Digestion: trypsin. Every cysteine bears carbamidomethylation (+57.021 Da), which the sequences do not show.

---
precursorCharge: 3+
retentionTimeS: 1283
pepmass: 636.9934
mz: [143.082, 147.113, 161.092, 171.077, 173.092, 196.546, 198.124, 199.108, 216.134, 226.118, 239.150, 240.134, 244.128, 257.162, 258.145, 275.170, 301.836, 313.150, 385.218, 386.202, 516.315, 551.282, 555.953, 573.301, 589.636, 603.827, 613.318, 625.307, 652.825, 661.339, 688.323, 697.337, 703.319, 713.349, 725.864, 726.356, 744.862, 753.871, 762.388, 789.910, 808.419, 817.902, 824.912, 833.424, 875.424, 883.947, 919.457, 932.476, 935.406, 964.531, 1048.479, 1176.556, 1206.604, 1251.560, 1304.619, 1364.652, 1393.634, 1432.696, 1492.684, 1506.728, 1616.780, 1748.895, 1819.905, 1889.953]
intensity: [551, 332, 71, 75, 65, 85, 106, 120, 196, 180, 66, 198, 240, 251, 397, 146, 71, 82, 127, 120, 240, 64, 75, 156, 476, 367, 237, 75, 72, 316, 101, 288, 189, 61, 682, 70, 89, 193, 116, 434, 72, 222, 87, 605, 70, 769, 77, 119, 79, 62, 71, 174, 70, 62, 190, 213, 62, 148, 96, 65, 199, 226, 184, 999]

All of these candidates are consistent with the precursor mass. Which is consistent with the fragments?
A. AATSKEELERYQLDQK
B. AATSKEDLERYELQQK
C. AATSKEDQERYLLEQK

AATSKEDLERYELQQK, labeled B. Ion types: b and y; matched: 11 for A, 21 for B and 13 for C.

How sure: confident, 99%
Annotated peaks:
  147.113 y1 +K
  275.170 y2 +Q
  516.315 y4 +LQ
  808.419 y6 +YE
  964.531 y7 +R
  603.827 y9^2 +LE
  661.339 y10^2 +D
  725.864 y11^2 +E
  789.910 y12^2 +K
  833.424 y13^2 +S
  555.953 y13^3
  883.947 y14^2 +T
  589.636 y14^3
  919.457 y15^2 +A
  613.318 y15^3
  143.082 b2 +AA
  244.128 b3 +T
  703.319 b7
  551.282 b10^2 +LER
  1393.634 b12 +YE
  697.337 b12^2
  1506.728 b13 +L
  753.871 b13^2
  817.902 b14^2 +Q
  257.162 y2-18
  258.145 y2-17
  385.218 y3-18
  386.202 y3-17
  652.825 y10-17^2
  1432.696 y11-18
  824.912 y13-17^2
  1748.895 y14-18
  875.424 y14-17^2
  1819.905 y15-18
  226.118 b3-18
  313.150 b4-18
  688.323 b12-18^2
  744.862 b13-18^2
  1616.780 b14-18
  216.134 a3
  173.092 int. AT